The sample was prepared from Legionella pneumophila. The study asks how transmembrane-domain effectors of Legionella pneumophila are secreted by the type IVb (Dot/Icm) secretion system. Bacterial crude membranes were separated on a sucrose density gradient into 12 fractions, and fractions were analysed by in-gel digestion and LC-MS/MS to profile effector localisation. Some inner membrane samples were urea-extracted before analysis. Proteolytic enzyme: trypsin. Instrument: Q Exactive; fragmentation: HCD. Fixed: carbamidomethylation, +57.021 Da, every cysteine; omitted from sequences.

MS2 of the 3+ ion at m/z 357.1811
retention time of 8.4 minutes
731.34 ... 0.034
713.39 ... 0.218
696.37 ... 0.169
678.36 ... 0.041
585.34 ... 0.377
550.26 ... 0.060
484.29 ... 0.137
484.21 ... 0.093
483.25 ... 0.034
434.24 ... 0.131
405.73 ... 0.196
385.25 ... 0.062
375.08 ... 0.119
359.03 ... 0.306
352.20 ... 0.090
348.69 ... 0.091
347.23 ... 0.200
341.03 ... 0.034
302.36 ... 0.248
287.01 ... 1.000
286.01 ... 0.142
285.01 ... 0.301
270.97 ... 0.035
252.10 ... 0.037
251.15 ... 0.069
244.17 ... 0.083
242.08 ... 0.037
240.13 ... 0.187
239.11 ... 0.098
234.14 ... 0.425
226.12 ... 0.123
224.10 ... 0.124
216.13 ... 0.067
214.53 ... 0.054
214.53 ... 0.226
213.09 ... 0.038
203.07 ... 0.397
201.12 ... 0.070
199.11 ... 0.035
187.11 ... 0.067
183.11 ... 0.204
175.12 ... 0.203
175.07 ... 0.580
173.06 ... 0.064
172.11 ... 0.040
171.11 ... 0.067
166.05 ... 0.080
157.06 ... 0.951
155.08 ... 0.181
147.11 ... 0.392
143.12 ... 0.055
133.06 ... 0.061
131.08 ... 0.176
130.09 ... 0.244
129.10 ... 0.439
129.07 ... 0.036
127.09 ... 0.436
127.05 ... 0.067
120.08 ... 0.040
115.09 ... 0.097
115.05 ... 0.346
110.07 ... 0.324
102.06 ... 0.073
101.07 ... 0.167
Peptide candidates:
  SDGPQTHLSK 0.99
PTMs: none
Chemical formula: C44H72N14O17
Theoretical neutral mass: 1068.5200 Da
Error: +1.4 ppm
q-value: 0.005
From protein: Phospho-N-acetylmuramoyl-pentapeptide-transferase (mraY, Q5ZSA2)
Order taken from the database: S1-D2
Matched peaks: 175.07 is a2, 129.10 is y1-H2O, 234.14 is y2, 203.07 is b2, 147.11 is y1, 585.34 is y5, 110.07 is H immonium, 130.09 is y1-NH3, 713.39 is y6, 347.23 is y3, 405.73 is y7^2, 696.37 is y6-NH3, 101.07 is Q immonium, 484.29 is y4, 434.24 is y8^2, 348.69 is y6-NH3^2, 352.20 is internal THL, 216.13 is y2-H2O, 242.08 is b3-H2O